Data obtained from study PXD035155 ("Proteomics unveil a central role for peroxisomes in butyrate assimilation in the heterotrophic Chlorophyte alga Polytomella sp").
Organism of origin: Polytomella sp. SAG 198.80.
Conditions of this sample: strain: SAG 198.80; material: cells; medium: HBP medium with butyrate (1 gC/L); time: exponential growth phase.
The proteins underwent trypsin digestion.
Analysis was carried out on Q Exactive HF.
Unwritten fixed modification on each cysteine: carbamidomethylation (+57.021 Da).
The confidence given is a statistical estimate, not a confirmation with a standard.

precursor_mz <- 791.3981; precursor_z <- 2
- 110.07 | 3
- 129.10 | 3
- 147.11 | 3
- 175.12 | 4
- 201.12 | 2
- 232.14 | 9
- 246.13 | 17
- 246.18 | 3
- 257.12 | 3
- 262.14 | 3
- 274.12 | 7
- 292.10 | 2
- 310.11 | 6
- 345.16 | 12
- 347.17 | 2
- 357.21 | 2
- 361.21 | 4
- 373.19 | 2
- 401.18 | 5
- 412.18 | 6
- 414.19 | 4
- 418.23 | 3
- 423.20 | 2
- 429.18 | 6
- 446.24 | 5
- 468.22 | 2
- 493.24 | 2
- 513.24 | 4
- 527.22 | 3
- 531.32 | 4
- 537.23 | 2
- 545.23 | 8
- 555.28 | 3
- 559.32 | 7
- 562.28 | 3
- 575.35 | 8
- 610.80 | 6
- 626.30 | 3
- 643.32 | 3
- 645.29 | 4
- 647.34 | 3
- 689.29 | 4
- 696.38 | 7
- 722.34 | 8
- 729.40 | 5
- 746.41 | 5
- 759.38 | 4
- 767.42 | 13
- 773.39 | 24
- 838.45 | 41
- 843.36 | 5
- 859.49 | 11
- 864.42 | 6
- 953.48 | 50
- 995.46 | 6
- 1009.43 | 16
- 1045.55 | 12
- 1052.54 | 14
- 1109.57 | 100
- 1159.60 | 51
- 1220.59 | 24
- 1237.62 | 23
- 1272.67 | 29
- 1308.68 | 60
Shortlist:
1. CLAQGVDAAHIVDGR (high)
Chemical formula: C65H108N22O22S | Calculated monoisotopic mass: 1580.7729 Da | Explained intensity: 59% | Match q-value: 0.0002
Peak annotations: imm. H at 110.07; y(1) at 175.12; y(2) at 232.14; a(2) at 246.13; int AQG at 257.12; b(2) at 274.12; b(3) at 345.16; y(3) at 347.17; y(4) at 446.24; y(11)^2+ at 555.28; y(5) at 559.32; y(12)-NH3^2+ at 610.80; y(6) at 696.38; y(7) at 767.42; y(8) at 838.45; y(9) at 953.48; y(10) at 1052.54; y(11) at 1109.57; y(12)-NH3 at 1220.59; y(12) at 1237.62; y(13) at 1308.68